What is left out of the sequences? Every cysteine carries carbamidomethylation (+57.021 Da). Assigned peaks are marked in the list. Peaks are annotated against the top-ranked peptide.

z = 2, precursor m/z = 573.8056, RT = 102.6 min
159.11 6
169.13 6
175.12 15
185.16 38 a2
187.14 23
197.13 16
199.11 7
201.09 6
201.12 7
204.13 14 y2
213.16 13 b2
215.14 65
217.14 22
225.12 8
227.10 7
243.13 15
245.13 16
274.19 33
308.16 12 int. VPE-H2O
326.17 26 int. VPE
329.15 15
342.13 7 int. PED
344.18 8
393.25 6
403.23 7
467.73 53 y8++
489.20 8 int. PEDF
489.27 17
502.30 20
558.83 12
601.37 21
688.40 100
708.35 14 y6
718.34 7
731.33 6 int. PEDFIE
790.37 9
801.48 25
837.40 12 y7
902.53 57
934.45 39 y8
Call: IVPEDFIEGK
Certainty: probable, 90%
Modified residues: none; Calculated mass: 1145.5968 Da; Matched intensity: 30%; Cleavages seen: 4 of 9; Organism: Aquifex aeolicus; Neutral mass: 1145.597 Da
Probable second peptide in the scan: EITISVVEVR (2+), giving y1 (175.12) | b2 (243.13) | y2 (274.19) | b3 (344.18) | y3 (403.23) | y4 (502.30) | y5 (601.37) | y6 (688.40) | y7 (801.48) | y8 (902.53)

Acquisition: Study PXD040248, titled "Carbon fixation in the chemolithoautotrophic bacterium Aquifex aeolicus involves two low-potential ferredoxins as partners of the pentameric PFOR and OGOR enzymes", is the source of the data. The sample comes from Aquifex aeolicus. The sample: strain: VF5; material: cells; medium: SME mineral medium with thiosulfate under H2/CO2; time: late exponential phase; extract: total protein extract (5% SDS), S-Trap digestion. Proteolysis: trypsin. The fragmentation method was HCD, and the measurements were made on Q Exactive.